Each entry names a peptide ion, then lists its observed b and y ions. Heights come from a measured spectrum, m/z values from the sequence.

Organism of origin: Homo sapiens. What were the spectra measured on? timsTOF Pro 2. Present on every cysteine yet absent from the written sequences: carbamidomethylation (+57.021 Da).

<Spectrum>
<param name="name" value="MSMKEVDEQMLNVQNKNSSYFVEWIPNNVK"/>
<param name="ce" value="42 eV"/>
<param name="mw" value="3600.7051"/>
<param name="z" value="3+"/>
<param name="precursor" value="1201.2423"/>
<peak_mz>571.3198 607.2578 684.4039 706.3262 768.3488 821.3532 950.3958 999.5258 1097.5005 1245.6626 1448.7003 1516.2035</peak_mz>
<h>985 999 635 797 661 500 716 770 716 351 945 540</h>
<assignment>"y5" "b5" "y6" "b6" "b13 2+" "b7" "b8" "y8" "b19 2+" "y10" "y24 2+" "b25 2+"</assignment>
</Spectrum>

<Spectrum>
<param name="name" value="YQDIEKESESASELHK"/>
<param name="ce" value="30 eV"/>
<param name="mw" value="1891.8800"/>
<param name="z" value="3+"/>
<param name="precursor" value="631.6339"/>
<peak_mz>292.1292 453.7138 494.2407 526.2984 613.3304 622.8095 649.2828 684.3675 687.3308 743.8728 771.3995 801.3863 865.4156 900.4421 906.4203 987.4742 993.4524 1122.4950</peak_mz>
<h>520 638 839 243 361 555 437 368 999 700 472 479 611 381 312 451 534 278</h>
<assignment>"b2" "b7 2+" "y9 2+" "y4" "y5" "y11 2+" "b5" "y6" "y12 2+" "y13 2+" "y7" "y14 2+" "y15 2+" "y8" "b7" "y9" "b8" "b9"</assignment>
</Spectrum>

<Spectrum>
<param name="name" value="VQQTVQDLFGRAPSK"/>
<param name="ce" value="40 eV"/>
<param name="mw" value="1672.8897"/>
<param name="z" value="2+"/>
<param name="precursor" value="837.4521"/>
<peak_mz>228.1343 331.1976 356.1928 457.2405 556.3090 558.3358 615.3573 762.4257 799.3945 875.5098 912.4785 990.5367 1059.5470 1118.5953 1217.6637 1272.6696 1318.7114 1446.7699</peak_mz>
<h>921 776 689 999 252 640 737 805 446 621 349 699 388 912 175 204 437 184</h>
<assignment>"b2" "y3" "b3" "b4" "b5" "y5" "y6" "y7" "b7" "y8" "b8" "y9" "b9" "y10" "y11" "b11" "y12" "y13"</assignment>
</Spectrum>

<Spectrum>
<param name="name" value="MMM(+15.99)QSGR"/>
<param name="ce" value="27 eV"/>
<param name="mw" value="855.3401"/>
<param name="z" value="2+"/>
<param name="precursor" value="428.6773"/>
<peak_mz>232.1404 263.0883 319.1725 410.1237 447.2310 594.2664 725.3069</peak_mz>
<h>324 424 447 234 737 999 519</h>
<assignment>"y2" "b2" "y3" "b3" "y4" "y5" "y6"</assignment>
</Spectrum>

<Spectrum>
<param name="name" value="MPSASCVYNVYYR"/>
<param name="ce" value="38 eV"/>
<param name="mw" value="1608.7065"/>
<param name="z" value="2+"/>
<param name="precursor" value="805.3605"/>
<peak_mz>229.1005 316.1326 338.1823 387.1697 474.2017 501.2456 600.3140 634.2324 714.3569 733.3008 877.4203 896.3641 976.4887 1010.4070 1109.4755 1136.5193 1223.5514 1294.5885 1381.6205 1478.6732</peak_mz>
<h>363 577 925 511 577 999 740 333 681 710 444 459 740 496 170 296 363 229 540 163</h>
<assignment>"b2" "b3" "y2" "b4" "b5" "y3" "y4" "b6" "y5" "b7" "y6" "b8" "y7" "b9" "b10" "y8" "y9" "y10" "y11" "y12"</assignment>
</Spectrum>

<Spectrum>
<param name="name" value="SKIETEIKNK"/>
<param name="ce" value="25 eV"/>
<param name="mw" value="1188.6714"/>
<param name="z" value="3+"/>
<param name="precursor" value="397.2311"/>
<peak_mz>261.1557 458.2609 502.3347 631.3774 688.3512 732.4250 861.4677</peak_mz>
<h>606 510 659 478 446 999 266</h>
<assignment>"y2" "b4" "y4" "y5" "b6" "y6" "y7"</assignment>
</Spectrum>

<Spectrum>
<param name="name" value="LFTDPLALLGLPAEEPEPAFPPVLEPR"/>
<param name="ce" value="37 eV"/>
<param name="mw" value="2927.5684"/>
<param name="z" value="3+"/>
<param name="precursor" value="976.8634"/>
<peak_mz>272.1717 401.2143 404.2398 477.2344 477.7740 514.2984 561.8190 613.3668 674.8666 687.3712 710.4196 739.3879 758.4083 807.4723 839.4278 871.4924 887.9542 944.4962 954.5407 973.0069 984.5764 1025.5779 1029.5490 1041.5979 1086.0909 1121.6095 1122.6306 1154.6820 1251.6732 1251.7347 1348.7260 1580.8571 1606.8112</peak_mz>
<h>122 170 420 165 159 96 999 313 220 337 181 205 162 494 194 473 789 446 279 218 210 159 308 175 151 202 162 255 90 133 24 72 207</h>
<assignment>"y2" "y3" "y7 2+" "b4" "y8 2+" "y4" "y10 2+" "y5" "y12 2+" "b6" "y6" "y13 2+" "b7" "y7" "y15 2+" "b8" "y16 2+" "y17 2+" "y8" "y18 2+" "b9" "y9" "y19 2+" "b10" "y20 2+" "y21 2+" "y10" "b11" "y11" "b12" "y12" "b15" "y14"</assignment>
</Spectrum>

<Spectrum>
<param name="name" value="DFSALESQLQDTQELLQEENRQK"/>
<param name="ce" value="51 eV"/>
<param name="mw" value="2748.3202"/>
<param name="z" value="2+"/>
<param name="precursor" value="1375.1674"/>
<peak_mz>421.1718 431.2725 534.2559 545.3154 663.2985 674.3580 750.3304 803.4006 878.3890 931.4592 991.4731 1044.5432 1119.5317 1157.6273 1234.5586 1286.6699 1515.7761 1630.8031</peak_mz>
<h>999 886 865 679 237 391 216 556 587 505 330 598 700 391 525 350 360 227</h>
<assignment>"b4" "y3" "b5" "y4" "b6" "y5" "b7" "y6" "b8" "y7" "b9" "y8" "b10" "y9" "b11" "y10" "y12" "y13"</assignment>
</Spectrum>